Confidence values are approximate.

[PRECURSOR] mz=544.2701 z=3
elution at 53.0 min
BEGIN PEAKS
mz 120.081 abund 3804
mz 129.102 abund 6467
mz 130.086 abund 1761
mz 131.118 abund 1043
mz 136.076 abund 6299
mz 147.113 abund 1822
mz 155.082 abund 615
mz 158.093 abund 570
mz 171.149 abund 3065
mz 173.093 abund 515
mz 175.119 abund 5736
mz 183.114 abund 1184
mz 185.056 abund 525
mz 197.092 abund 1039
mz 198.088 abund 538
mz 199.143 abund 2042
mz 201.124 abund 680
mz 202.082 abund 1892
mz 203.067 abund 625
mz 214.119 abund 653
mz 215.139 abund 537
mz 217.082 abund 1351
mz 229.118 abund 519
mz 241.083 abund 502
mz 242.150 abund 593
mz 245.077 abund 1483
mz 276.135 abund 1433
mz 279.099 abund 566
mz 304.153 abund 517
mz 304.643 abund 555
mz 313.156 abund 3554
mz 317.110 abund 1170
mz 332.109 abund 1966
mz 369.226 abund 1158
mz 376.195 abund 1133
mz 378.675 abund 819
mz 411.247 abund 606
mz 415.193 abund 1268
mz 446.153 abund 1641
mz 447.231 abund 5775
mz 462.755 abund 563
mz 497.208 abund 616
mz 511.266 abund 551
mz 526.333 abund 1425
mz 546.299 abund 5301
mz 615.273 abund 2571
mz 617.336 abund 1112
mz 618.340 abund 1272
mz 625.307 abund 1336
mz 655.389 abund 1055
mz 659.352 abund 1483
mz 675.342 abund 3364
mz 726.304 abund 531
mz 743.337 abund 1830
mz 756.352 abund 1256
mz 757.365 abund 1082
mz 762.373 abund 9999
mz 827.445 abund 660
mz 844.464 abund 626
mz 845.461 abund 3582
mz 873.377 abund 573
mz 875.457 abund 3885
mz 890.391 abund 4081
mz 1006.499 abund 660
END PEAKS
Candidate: KTGSHNMLSEVANSR
How sure: confident, 99%
Formula: C65H111N23O24S
Monoisotopic mass: 1629.7893 Da
Backbone bonds with an ion: 9 of 14
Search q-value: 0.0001
Source protein: Protein phosphatase 1 regulatory subunit 12B (Ppp1r12b, Q8BG95)
Species: Mus musculus
Neutral mass: 1629.788 Da
Fragment ions:
158.09: y1-NH3
175.12: y1
304.15: b6-H2O(2+)
304.64: b6-NH3(2+)
313.16: b6(2+)
376.20: y3
378.68: b7(2+)
447.23: y4
511.27: b5
546.30: y5
625.31: b6
675.34: y6
743.34: y14-NH3(2+)
756.35: b7
762.37: y7
875.46: y8
1006.50: y9

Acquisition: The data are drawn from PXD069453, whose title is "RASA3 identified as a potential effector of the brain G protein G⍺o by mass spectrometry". The biological material was derived from Mus musculus. Conditions of this sample: material: whole brain lysate immunoprecipitate; treatment: control IgG IP; extract: gel plug in-gel tryptic digest. The peptides come from proteins digested with trypsin. The measurements used Q Exactive Plus as the mass spectrometer and HCD for fragmentation.